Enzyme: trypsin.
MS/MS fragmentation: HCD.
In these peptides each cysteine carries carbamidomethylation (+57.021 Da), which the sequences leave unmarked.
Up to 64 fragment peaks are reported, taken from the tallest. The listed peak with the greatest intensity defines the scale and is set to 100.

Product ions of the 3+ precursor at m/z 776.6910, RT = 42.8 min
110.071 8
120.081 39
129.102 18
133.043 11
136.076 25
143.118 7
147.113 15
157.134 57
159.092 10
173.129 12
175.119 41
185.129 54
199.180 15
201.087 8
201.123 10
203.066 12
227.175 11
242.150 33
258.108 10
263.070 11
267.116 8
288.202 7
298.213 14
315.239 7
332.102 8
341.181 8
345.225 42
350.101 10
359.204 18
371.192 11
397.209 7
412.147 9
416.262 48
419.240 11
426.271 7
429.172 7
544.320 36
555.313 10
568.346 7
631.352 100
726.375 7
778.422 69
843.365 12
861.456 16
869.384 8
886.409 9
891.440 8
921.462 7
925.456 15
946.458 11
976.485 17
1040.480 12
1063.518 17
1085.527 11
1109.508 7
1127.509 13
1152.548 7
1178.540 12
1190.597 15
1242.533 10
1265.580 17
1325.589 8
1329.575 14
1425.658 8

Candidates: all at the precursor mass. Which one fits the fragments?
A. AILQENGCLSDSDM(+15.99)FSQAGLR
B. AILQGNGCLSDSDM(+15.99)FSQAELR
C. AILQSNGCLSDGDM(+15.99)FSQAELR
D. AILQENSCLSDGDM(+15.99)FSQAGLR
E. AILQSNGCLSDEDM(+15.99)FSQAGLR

Choice A, AILQENGCLSDSDM(+15.99)FSQAGLR. Matches among the b and y ions: 18 for A, 5 for B, 5 for C, 13 for D and 12 for E.

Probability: 99%
Assignments: 120.081 immonium F; 133.043 immonium C(cam); 157.134 a2; 173.129 internal LS-28; 175.119 y1; 185.129 b2; 199.180 internal IL-28; 201.123 internal LS; 203.066 internal SD; 227.175 internal IL; 242.150 internal LQ; 258.108 internal QE; 263.070 internal DM(+15.99); 288.202 y2; 298.213 b3; 332.102 internal NGC; 345.225 y3; 350.101 internal SDM(+15.99); 371.192 internal LQE; 416.262 y4; 426.271 b4; 429.172 internal QENG; 544.320 y5; 555.313 b5; 631.352 y6; 726.375 b7; 778.422 y7; 861.456 y8-64; 869.384 b8-17; 886.409 b8; 925.456 y8; 976.485 y9-64; 1040.480 y9; 1063.518 y10-64; 1109.508 y10-18; 1127.509 y10; 1178.540 y11-64; 1242.533 y11; 1265.580 y12-64; 1329.575 y12